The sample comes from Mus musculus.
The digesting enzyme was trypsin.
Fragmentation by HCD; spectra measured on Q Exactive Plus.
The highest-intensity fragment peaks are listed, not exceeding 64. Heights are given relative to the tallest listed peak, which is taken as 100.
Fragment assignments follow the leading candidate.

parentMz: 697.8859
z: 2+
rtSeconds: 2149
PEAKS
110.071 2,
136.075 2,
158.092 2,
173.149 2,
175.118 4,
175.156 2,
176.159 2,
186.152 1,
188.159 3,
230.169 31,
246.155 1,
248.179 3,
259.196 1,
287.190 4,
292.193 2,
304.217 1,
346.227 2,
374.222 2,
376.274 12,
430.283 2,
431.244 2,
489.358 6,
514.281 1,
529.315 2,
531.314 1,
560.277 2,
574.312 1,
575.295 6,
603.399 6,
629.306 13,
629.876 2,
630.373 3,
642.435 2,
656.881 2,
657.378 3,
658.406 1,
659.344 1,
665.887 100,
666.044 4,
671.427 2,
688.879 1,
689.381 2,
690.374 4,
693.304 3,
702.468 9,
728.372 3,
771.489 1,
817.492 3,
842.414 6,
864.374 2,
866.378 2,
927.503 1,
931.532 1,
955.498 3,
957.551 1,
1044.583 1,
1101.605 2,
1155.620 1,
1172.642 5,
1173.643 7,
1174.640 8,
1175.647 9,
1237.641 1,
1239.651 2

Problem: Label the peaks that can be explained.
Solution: {"376.274": "y1 +K[TMT6plex]", "489.358": "y2 +L", "603.399": "y3 +N", "702.468": "y4 +V", "817.492": "y5 +D", "287.190": "b1 +[TMT6plex]-G", "374.222": "b2 +S", "431.244": "b3 +G", "693.304": "b5 +M[Oxidation]D", "957.551": "y7-CH4SO", "1044.583": "y8-CH4SO", "514.281": "b4-CH4SO", "629.306": "b5-CH4SO", "728.372": "b6-CH4SO", "842.414": "b7-CH4SO", "955.498": "b8-CH4SO", "259.196": "a1", "346.227": "a2", "665.887": "prec-CH4SO²⁺", "688.879": "prec-H2O²⁺", "230.169": "tag ion", "689.381": "prec-H2O²⁺ isotope"}

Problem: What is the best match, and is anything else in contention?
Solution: [TMT6plex]-GSGM[Oxidation]DVNLK[TMT6plex]
ID confidence: firm, 99%

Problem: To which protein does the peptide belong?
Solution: AHNAK nucleoprotein (Ahnak, E9Q616), residues 5215 to 5223.

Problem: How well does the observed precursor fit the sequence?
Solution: Theoretical m/z 697.8893; mass error -4.9 ppm.